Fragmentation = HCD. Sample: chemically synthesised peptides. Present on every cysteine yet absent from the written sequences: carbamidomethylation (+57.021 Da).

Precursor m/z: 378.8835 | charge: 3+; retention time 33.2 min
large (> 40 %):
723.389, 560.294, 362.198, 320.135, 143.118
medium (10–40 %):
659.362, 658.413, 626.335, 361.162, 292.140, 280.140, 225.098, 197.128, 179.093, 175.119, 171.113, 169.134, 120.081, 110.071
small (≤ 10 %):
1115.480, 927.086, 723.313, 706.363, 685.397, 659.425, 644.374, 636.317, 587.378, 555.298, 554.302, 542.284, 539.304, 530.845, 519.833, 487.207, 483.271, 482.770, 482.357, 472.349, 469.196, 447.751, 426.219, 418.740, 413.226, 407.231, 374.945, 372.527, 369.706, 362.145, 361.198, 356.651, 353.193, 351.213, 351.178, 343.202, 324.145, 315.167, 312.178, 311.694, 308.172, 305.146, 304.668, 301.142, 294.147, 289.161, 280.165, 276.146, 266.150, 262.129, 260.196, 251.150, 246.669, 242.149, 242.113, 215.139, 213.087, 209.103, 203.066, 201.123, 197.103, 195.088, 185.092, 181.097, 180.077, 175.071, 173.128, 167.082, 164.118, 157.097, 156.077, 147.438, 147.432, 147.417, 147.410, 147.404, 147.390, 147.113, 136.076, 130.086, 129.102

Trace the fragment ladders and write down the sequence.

The neutral mass calculated from the precursor m/z 378.8835 and charge 3+ is 1133.629 Da.

y-ion series, C-terminus onward, starting at 19.018 (water plus a proton):
y1 175.119: +156.101 = R
y2 289.161: +114.042 = N
y3 426.219: +137.058 = H
y4 539.304: +113.085 = L/I
y5 626.335: +87.031 = S
y6 723.389: +97.054 = P
Spacing between the final y ion and MH+: 411.25 = an open gap

b series from the N-terminal end, starting value H+ (1.007):
b2 171.113: +170.106 = a gap that could be A + V, or G + L/I
b3 242.149: +71.036 = A

b 242.149 plus y 723.389 differs from the neutral mass plus two protons by 170.11 = a gap that could be A + V, or G + L/I

These singly charged ions give only part of the sequence: [gap 170.106]A[gap 170.11]PSLHNR. Read L as L or I.

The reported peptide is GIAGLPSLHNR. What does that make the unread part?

GI accounts for the 170.106 gap (calc. 170.106).
GL accounts for the 170.11 gap (calc. 170.106).
Whole peptide: calculated 1133.631 Da, measured 1133.629.

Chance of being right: 0.99
Assignments: y6^2 at 362.198; a2 at 143.118; y6 at 723.389; H immonium at 110.071; b2 at 171.113; y5 at 626.335; y1 at 175.119; y3 at 426.219; y9^2 M+1 at 483.271; y9^2 at 482.770; y4 at 539.304; internal PS at 185.092; b3 at 242.149; y7^2 at 418.740; y2 at 289.161; internal SL-CO at 173.128; internal SL at 201.123; y6-H2O^2 at 353.193; internal PS-CO at 157.097; internal LH at 251.150; y6-NH3 at 706.363; internal PS-H2O at 167.082; y5-H2O^2 at 304.668